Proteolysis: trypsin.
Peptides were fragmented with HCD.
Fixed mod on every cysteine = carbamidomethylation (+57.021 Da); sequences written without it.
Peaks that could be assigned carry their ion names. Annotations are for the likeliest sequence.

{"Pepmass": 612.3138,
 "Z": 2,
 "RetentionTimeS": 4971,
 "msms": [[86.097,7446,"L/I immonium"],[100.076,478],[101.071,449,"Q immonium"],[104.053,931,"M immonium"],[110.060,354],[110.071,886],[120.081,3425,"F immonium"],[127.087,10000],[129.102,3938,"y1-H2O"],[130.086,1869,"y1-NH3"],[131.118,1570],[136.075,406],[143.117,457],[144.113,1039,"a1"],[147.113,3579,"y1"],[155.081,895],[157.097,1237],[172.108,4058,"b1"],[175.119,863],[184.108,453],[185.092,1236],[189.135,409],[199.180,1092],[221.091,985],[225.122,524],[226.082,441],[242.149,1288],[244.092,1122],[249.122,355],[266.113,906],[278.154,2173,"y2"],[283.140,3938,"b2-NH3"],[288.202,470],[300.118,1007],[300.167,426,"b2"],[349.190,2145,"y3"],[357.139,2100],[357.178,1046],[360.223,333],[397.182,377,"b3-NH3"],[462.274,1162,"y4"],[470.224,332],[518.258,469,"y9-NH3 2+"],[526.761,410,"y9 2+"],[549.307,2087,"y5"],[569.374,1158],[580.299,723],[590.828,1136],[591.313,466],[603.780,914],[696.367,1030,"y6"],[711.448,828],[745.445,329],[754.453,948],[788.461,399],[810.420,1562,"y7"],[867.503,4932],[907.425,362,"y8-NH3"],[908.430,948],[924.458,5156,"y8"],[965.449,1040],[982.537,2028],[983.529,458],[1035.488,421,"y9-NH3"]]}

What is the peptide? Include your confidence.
{"(+43.01)-KQNNFSLAMK": 0.99}

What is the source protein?
DNA-dependent protein kinase catalytic subunit (PRKDC, P78527), residues 3248 to 3257.

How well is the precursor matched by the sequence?
The error is +0.2 ppm, given a calculated m/z of 612.3137.

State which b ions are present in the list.
b1 and b2.

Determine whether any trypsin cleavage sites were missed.
1 in total, after K1.